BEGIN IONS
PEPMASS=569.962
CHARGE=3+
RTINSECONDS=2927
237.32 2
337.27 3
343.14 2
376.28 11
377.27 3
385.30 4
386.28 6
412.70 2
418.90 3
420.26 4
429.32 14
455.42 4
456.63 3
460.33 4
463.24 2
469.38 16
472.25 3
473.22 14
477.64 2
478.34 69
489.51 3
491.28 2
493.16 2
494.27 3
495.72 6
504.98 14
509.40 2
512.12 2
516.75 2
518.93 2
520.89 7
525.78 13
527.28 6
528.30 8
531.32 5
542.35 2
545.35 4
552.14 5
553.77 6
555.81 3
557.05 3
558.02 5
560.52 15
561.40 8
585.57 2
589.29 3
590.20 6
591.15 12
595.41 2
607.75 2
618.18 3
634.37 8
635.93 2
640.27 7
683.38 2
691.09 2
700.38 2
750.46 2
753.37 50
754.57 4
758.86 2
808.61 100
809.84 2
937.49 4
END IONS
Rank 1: (tmt)-LPSPEPSMS(ph)PK(tmt)
ID confidence: probable
Modifications: a TMT 6/10/11-plex tag on the N-terminus, phosphorylation on S9 and a TMT 6/10/11-plex tag on K11
Elemental formula: C67[13C]8H125N14[15N]2O24PS
Explained intensity: 44%
From protein: Centriolar coiled-coil protein of 110 kDa (CCP110, O43303)
Residues: 364-374
Organism: Homo sapiens
Measured neutral mass: 1706.864 Da
Order not shown by the fragments: L1-S3, P4-E5, P6-S7
Peak assignments:
y_4-H3PO4++	337.27
y_1	376.28
y_6-H3PO4++	429.32
b_7++ or y_6-H2O++	469.38
y_2	473.22
y_6++	478.34
b_8-H2O++	525.78
b_3	527.28
y_8++	591.15
y_10-H3PO4++	634.37
y_3	640.27
b_5	753.37
b_7	937.49

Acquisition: In terms of species, the sample is from Homo sapiens. Sample conditions: strain: HEK293T; material: cells; extract: phosphopeptide enrichment (Fe-NTA); fraction: 6. The protease used was trypsin. Precursors were fragmented using CID; instrument: Orbitrap Fusion Lumos. Fragment masses are of low resolution, good to about 0.5 m/z.